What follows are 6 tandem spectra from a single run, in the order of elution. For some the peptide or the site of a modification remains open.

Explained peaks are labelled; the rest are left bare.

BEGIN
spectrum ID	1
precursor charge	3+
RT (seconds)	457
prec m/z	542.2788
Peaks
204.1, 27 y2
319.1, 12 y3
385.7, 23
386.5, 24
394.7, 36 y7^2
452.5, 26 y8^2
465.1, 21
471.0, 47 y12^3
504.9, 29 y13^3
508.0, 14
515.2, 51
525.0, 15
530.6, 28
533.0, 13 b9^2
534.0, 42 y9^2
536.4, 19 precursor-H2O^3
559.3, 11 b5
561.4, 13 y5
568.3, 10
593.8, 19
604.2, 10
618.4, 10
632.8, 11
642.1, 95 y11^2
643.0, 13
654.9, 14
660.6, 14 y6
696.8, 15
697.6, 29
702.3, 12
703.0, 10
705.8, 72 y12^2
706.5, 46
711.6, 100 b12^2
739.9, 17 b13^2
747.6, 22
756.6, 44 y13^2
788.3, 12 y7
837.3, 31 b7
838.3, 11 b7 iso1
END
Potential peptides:
  ITKSEYN(deam)QVNKN(deam)GK (0.95)
Calculated monoisotopic mass: 1623.8104 Da | Mass error: +2.6 ppm | Residues whose order the peaks leave open: S4-E5, N10-K11

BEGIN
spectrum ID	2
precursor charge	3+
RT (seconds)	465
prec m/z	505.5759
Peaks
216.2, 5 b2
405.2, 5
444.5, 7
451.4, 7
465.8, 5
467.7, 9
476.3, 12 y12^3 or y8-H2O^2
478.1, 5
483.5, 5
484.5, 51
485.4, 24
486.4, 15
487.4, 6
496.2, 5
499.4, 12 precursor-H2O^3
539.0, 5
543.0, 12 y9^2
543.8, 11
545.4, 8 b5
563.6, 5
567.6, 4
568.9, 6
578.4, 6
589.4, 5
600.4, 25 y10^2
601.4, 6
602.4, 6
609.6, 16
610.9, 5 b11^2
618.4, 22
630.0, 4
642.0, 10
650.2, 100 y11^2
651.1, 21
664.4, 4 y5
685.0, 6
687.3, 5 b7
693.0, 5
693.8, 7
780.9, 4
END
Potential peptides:
  SKVDDAAYNKQM(ox)K as its M+1 isotope (0.45)
  SKVDDAAYN(deam)KQM(ox)K (0.20)
  SKVDDAAYNKQ(deam)M(ox)K (0.20)

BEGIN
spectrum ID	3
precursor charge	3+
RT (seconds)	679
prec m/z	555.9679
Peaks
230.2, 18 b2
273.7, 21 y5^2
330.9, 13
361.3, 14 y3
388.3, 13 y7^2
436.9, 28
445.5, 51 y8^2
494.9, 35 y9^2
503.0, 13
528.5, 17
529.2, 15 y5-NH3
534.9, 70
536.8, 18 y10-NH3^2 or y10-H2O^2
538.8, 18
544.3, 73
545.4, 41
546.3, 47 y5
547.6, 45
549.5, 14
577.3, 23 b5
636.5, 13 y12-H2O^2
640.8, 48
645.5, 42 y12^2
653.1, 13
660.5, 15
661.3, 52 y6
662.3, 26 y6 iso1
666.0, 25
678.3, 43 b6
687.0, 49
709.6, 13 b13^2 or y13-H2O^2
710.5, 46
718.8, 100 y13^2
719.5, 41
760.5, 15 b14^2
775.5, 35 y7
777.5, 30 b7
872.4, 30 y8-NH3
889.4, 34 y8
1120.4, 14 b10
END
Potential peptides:
  TKM(ox)SITVNNN(deam)GKITK (0.95)
Calculated monoisotopic mass: 1664.8767 Da | Mass error: +3.1 ppm | Residues whose order the peaks leave open: T1-K2, S4-I5, G11-K12, I13-T14

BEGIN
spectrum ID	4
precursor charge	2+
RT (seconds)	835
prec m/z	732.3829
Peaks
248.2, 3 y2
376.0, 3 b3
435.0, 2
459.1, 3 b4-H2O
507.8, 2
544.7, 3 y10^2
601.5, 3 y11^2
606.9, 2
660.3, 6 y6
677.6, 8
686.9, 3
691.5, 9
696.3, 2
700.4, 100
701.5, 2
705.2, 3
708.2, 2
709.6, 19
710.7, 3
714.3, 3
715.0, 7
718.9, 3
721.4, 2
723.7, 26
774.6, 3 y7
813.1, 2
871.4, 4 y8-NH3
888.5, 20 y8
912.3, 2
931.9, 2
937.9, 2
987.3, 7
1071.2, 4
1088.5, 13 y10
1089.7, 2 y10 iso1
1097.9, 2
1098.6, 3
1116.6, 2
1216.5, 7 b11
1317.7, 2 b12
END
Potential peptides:
  M(ox)S(fo)ITVNNNGKITK (0.90)
Calculated monoisotopic mass: 1462.7450 Da | Mass error: +4.3 ppm | Residues whose order the peaks leave open: M1-S2, T4-V5, N8-I11

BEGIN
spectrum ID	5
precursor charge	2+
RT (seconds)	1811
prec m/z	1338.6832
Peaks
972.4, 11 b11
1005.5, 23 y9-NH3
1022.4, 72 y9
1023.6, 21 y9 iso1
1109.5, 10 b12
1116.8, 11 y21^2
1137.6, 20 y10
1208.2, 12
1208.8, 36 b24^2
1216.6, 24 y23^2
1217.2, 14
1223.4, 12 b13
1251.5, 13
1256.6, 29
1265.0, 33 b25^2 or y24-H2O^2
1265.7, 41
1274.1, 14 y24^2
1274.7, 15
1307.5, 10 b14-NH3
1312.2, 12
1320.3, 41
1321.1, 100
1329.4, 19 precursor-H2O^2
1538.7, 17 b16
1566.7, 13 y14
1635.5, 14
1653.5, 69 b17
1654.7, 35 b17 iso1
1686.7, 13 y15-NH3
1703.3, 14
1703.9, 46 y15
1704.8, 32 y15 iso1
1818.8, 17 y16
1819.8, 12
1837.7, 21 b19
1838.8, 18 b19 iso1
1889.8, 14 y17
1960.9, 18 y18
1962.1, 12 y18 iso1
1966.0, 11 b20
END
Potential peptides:
  AGDTVSAIAADHNTTIDAIQQANHLK as its M+1 isotope (0.99)
Calculated monoisotopic mass: 2674.3311 Da | Residues whose order the peaks leave open: A1-G2, T4-V5, S6-I8, T14-I16, A18-I19, Q21-H24, L25-K26

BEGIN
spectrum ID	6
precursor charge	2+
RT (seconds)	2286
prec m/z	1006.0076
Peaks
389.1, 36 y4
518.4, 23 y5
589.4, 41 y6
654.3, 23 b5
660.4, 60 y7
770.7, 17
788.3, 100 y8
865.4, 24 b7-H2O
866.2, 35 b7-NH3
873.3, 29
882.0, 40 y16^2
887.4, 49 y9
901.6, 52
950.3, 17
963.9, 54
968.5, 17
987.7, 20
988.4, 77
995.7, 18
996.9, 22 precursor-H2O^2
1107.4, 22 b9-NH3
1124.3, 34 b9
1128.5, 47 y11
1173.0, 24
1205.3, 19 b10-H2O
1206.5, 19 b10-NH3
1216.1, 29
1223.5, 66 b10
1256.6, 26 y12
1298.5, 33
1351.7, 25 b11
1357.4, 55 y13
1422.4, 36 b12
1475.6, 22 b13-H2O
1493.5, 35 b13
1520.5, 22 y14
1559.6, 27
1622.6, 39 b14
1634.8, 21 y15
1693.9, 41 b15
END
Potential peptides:
  TFQNYTQQLVQAAQ(deam)AGNK (0.90)
  TFQNYTQQLVQAAQAGN(deam)K (0.05)
The site of the modification is ambiguous.
Calculated monoisotopic mass: 2009.9807 Da | Mass error: +9.9 ppm | Residues whose order the peaks leave open: T1-F2, Q8-L9, G16-K18

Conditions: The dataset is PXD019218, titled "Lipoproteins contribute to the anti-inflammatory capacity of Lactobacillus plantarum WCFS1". This sample is of Lactiplantibacillus plantarum WCFS1 origin. Culture supernatant proteins TCA-precipitated, SDS-PAGE, five gel slices per sample, in-gel trypsin digestion, C18 cleanup, nanoLC (EASY-nLC) on LTQ Orbitrap XL, label-free quantitation. Conditions of this sample: strain: WCFS1; material: culture supernatant proteins; medium: chemically defined medium; extract: TCA precipitation, SDS-PAGE gel slices; genotype: lgt deletion mutant; fraction: gel slice 5. The protease used was trypsin. The data were collected using CID fragmentation. MS2 resolution: low (0.5 m/z tolerance).